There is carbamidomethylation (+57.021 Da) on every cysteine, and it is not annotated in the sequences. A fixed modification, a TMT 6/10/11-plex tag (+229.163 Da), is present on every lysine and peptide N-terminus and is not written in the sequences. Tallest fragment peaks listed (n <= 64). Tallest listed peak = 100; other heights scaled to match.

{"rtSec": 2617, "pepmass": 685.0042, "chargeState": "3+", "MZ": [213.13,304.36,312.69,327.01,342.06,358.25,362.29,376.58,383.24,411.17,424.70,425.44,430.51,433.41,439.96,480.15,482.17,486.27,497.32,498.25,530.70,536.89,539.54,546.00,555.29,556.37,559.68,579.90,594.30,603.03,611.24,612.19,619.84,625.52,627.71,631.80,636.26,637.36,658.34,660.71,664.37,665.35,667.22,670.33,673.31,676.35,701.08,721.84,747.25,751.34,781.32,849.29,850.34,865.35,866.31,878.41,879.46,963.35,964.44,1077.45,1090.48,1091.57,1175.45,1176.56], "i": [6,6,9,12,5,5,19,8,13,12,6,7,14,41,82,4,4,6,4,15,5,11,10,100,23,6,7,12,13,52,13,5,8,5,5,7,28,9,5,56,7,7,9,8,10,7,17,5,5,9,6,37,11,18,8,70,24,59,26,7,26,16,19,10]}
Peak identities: y3 +AHR 383.24, y4 +D 498.25, y5 +L 611.24, y7 +VA 781.32, y8 +P 878.41, y8++ 439.96, y9++ +D 497.32, y10 +P 1090.48, y10++ 546.00, y11++ +N 603.03, y13++ +PV 701.08, b1 +Q 358.25, b2 +Q 486.27, b5 +S[+79.9663]PV 849.29, b6 +N 963.35, b8 +PD 1175.45, b11++ +PVA 721.84, y4-H2O 480.15, y6-H2O 664.37, y6-NH3 665.35, y10-H2O++ 536.89, b3-H3PO4 555.29, b5-H3PO4 751.34, b6-H3PO4 865.35, b8-H3PO4 1077.45, b8-H3PO4++ 539.54, b9-H2O++ 627.71, b11-H3PO4++ 673.31, b3-H3PO4 isotope 556.37, y5 isotope 612.19, b5 isotope 850.34, b6-H3PO4 isotope 866.31, y8 isotope 879.46, b6 isotope 964.44, y10 isotope 1091.57, b8 isotope 1176.56
Possible sequences:
* QQS[+79.9663]PVNPDPVALDAHR: very high
Formula: C82[13C]4H139N25[15N]O30P
Monoisotopic mass: 2051.9993 Da
Precursor error: -4.1 ppm
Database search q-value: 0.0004
Protein match: Protein CBFA2T1 (RUNX1T1, Q06455)
Position in protein: 415-430
Residues whose order the peaks leave open: P4-V5, V10-A11, A14-R16

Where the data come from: Sample organism: Homo sapiens. Recorded for this sample: strain: HEK293T; material: cells; extract: phosphopeptide enrichment (Fe-NTA); fraction: 3. Proteins were proteolysed with trypsin. Spectra were acquired by CID fragmentation; the instrument was Orbitrap Fusion Lumos. The fragment scans are low resolution (about ±0.5 m/z).